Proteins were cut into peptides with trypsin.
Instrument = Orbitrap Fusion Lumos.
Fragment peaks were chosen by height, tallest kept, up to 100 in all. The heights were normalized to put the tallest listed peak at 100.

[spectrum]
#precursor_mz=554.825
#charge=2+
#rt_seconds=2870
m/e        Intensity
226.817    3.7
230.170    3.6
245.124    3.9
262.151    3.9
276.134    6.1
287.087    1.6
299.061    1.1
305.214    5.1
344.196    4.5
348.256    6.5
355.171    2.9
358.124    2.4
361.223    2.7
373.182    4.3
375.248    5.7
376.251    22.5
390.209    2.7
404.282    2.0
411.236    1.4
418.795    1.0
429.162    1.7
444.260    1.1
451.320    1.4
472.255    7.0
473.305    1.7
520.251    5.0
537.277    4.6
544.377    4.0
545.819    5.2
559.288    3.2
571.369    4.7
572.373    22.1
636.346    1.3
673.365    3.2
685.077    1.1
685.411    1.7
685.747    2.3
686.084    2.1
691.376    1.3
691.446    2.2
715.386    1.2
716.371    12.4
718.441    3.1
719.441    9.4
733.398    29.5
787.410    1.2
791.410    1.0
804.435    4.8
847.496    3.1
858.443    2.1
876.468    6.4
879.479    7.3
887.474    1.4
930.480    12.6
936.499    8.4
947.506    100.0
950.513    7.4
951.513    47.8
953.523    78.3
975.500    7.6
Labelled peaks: 262.151 (y(2) +SR), 390.209 (y(3) +Q), 537.277 (y(4) +F), 636.346 (y(5) +V), 733.398 (y(6) +P), 376.251 (b(1) +[+304.2071]-A), 473.305 (b(2) +P), 572.373 (b(3) +V), 719.441 (b(4) +F), 847.496 (b(5) +Q), 245.124 (y(2)-NH3), 373.182 (y(3)-NH3), 520.251 (y(4)-NH3), 715.386 (y(6)-H2O), 716.371 (y(6)-NH3), 348.256 (a(1)), 544.377 (a(3)), 691.446 (a(4)), 545.819 (precursor-H2O++), 344.196 (internal PVF), 472.255 (internal PVFQ), 559.288 (internal PVFQS), 305.214 (tag ion)
Assignment: [+304.2071]-APVFQSR (very strong, 99%)
Modifications: a TMTpro tag on the N-terminus | Elemental formula: C44[13C]7H82N12[15N]2O13 | Calculated monoisotopic mass: 1107.6361 Da | Intensity explained: 32% | Backbone bonds with an ion: 5 of 6 | Residues the ladder does not order: S6-R7